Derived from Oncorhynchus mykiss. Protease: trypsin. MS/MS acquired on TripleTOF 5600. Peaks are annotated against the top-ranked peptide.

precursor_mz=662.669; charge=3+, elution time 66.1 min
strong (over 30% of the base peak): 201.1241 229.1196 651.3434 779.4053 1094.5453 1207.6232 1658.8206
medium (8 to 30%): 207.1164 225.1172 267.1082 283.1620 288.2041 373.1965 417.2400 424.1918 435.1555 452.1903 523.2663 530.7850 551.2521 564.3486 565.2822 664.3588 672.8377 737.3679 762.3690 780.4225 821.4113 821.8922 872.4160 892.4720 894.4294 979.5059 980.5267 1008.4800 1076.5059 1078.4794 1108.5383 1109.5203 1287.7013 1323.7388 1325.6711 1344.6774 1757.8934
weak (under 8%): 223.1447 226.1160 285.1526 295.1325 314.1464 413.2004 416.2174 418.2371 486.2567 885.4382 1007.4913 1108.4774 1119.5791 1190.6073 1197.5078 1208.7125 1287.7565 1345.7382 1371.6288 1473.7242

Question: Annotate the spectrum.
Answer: 201.12 -> a2, 229.12 -> b2, 267.11 -> EH internal, 285.15 -> VNA internal, 288.20 -> y2, 417.24 -> y3, 452.19 -> NAEH internal, 651.34 -> y5, 672.84 -> y11 2+, 737.37 -> y12 2+, 762.37 -> y6-NH3, 779.41 -> y6, 821.41 -> y14-NH3 2+, 892.47 -> y7, 979.51 -> y8, 1007.49 -> b9, 1076.51 -> b10-H2O, 1094.55 -> y9, 1190.61 -> y10-NH3, 1207.62 -> y10, 1344.68 -> y11, 1473.72 -> y12, 1658.82 -> y14, 1757.89 -> y15

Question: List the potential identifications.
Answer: {"DLVNAEHIDSLQSFEIR": "99%"}

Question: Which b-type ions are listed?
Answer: b2 and b9.